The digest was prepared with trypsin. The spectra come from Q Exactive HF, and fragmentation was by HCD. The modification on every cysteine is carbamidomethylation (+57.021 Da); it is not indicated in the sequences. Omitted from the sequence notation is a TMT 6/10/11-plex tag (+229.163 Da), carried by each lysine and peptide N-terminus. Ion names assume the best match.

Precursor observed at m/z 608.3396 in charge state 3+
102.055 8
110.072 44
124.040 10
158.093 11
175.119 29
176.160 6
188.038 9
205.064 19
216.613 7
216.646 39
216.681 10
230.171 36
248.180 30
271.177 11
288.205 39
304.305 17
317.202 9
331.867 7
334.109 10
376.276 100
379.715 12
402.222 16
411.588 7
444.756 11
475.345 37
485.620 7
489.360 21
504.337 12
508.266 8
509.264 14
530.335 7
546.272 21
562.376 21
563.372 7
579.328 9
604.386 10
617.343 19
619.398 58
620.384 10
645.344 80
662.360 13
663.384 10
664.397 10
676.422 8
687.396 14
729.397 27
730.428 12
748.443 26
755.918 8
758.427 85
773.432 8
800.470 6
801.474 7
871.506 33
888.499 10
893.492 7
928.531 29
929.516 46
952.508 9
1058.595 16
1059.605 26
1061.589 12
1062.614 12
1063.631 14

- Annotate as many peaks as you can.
  102.06 → imm. E
205.06 → int. GM[Oxidation]
230.17 → tag ion
317.20 → b1
334.11 → int. GM[Oxidation]E
376.28 → y1
475.35 → y2
546.27 → b3
562.38 → y3
617.34 → a4
619.40 → y4
645.34 → b4
687.40 → y11-H2O 2+
730.43 → y5-H2O
748.44 → y5
758.43 → b5
871.51 → b6
888.50 → y7-CH4SO
928.53 → b7
952.51 → y7

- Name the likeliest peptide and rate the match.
  SDNVLLGM[Oxidation]EGSVK - 0.99

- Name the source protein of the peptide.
  Serine/threonine-protein kinase PAK 2 (Pak2, Q64303), residues 371 to 383.